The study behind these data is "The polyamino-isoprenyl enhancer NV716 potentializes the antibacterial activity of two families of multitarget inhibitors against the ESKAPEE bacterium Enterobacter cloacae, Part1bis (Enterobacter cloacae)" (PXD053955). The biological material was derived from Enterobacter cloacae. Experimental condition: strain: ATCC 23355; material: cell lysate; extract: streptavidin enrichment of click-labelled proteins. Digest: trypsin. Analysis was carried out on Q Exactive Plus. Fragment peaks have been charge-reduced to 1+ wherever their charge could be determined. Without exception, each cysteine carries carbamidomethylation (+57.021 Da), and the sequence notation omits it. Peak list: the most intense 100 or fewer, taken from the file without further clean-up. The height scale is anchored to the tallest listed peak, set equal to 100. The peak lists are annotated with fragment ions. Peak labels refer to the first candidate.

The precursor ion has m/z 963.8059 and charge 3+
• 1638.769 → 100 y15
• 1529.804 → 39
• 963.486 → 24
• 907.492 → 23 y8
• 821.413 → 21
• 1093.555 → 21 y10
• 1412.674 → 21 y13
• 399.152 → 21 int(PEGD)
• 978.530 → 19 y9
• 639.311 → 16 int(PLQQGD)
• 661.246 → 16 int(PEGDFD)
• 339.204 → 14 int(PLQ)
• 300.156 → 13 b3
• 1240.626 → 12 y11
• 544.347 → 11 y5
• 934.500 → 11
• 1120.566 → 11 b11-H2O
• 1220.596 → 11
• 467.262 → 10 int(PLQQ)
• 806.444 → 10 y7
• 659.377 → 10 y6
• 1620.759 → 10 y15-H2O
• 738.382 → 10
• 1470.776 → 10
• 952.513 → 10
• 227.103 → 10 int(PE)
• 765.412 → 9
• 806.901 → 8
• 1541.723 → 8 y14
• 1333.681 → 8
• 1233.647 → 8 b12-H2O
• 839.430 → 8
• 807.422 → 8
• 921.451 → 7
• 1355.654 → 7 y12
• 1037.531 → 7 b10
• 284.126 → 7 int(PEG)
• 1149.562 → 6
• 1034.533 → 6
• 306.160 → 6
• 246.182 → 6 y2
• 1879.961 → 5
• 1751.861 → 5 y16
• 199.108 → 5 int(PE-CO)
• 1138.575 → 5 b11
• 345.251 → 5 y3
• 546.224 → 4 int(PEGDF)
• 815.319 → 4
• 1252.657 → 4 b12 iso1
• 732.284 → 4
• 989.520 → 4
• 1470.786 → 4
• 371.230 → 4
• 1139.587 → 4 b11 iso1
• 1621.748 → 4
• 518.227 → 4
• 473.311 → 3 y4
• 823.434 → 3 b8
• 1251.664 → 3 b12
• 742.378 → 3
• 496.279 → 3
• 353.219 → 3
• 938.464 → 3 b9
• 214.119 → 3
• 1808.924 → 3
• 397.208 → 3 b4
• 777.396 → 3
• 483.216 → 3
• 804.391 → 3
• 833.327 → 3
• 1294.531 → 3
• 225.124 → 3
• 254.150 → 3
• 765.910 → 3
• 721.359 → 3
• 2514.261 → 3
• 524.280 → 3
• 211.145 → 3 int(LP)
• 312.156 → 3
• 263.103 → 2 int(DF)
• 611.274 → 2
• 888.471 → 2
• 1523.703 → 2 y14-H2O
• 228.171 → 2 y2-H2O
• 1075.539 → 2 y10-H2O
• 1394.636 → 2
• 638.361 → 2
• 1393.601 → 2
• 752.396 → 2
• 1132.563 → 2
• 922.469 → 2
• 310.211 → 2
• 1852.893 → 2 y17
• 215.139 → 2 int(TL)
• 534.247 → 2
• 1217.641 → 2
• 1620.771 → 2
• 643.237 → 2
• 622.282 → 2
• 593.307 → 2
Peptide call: DALPLQQGDVTLPEGDFDATFDAQVVK, very high, 99%
Theoretical neutral mass: 2888.4080 Da
Precursor error: -4.2 ppm
Share of listed intensity explained: 59%
Cleavages seen: 20 of 26
Organism: Enterobacter cloacae